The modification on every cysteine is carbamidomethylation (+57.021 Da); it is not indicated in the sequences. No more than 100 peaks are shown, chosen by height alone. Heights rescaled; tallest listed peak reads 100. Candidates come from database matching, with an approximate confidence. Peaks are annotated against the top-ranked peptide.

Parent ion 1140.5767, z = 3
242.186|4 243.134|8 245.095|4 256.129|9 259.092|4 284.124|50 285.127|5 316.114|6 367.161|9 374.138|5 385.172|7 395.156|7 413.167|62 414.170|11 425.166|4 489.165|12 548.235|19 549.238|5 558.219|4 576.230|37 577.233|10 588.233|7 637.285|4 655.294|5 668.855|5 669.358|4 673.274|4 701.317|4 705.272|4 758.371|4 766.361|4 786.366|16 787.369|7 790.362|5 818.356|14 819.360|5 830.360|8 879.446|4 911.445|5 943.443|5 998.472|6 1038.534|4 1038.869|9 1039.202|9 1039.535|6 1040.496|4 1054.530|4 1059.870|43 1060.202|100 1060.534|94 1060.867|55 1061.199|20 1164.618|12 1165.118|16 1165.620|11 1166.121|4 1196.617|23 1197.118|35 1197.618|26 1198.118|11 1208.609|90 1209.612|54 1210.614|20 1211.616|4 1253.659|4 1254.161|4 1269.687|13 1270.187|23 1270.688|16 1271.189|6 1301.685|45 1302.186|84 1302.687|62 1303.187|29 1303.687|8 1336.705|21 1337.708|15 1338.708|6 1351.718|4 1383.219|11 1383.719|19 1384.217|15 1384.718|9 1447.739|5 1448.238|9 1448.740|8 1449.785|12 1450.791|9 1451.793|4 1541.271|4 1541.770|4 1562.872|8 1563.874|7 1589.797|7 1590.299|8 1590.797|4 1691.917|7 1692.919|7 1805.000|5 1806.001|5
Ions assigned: {"911.445": "y7", "998.472": "y8", "1208.609": "y10", "1336.705": "y11", "668.855": "y11^2", "1449.785": "y12", "1562.872": "y13", "1691.917": "y14", "1805.000": "y15", "1196.617": "y20^2", "1301.685": "y22^2", "1383.219": "y23^2", "1447.739": "y24^2", "1059.870": "y27^3", "243.134": "b2", "655.294": "b6", "818.356": "b7", "1164.618": "y20-CH4SO^2", "1269.687": "y22-CH4SO^2", "637.285": "b6-H2O", "790.362": "a7", "284.124": "int. PGE", "316.114": "int. GEE", "374.138": "int. PM[+15.9949]E", "413.167": "int. PGEE", "489.165": "int. PM[+15.9949]ED", "576.230": "int. PGEEY", "588.233": "int. PM[+15.9949]EDV", "701.317": "int. PM[+15.9949]EDVL", "285.127": "int. PGE+i", "414.170": "int. PGEE+i", "577.233": "int. PGEEY+i", "669.358": "y11^2+i", "819.360": "b7+i", "1060.202": "y27^3+i", "1060.534": "y27^3+2i", "1060.867": "y27^3+3i", "1165.118": "y20-CH4SO^2+i", "1165.620": "y20-CH4SO^2+2i", "1166.121": "y20-CH4SO^2+3i", "1197.118": "y20^2+i", "1197.618": "y20^2+2i", "1198.118": "y20^2+3i", "1209.612": "y10+i", "1210.614": "y10+2i", "1211.616": "y10+3i", "1270.187": "y22-CH4SO^2+i", "1270.688": "y22-CH4SO^2+2i", "1271.189": "y22-CH4SO^2+3i", "1302.186": "y22^2+i", "1302.687": "y22^2+2i", "1303.187": "y22^2+3i", "1337.708": "y11+i", "1338.708": "y11+2i", "1383.719": "y23^2+i", "1384.217": "y23^2+2i", "1384.718": "y23^2+3i", "1448.238": "y24^2+i", "1448.740": "y24^2+2i", "1450.791": "y12+i", "1451.793": "y12+2i", "1563.874": "y13+i", "1692.919": "y14+i", "1806.001": "y15+i"}
Sequence: ELPGEEYPLPM[+15.9949]EDVLELLKPLSNVCSLYR 99%
Theoretical neutral mass: 3418.7040 Da | Mass error: +1.2 ppm | Stretches of unproven order: E1-L2, P3-E5, P8-L9, P10-V14, P20-L21, N23-R29

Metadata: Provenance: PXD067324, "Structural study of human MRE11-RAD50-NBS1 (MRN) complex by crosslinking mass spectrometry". Taxon: Homo sapiens. Crosslinking mass spectrometry of purified recombinant human MRE11-RAD50-NBS1 (MRN) complex bound to DNA in the presence of ATM, to support cryo-EM structural models of DNA end sensing. One crosslinked gel sample was injected twice with two stepped collision energy settings. Sample details: material: purified recombinant MRN complex with ATM and DNA; strain: Expi293F (expression host); treatment: BS3 crosslinking with 80 bp dsDNA, ATP and ATM; extract: in-gel trypsin digest. Proteolysis: trypsin. Spectra were acquired on Orbitrap Exploris 480. Processing: isotope clusters collapsed and converted to charge 1; other peaks left as measured.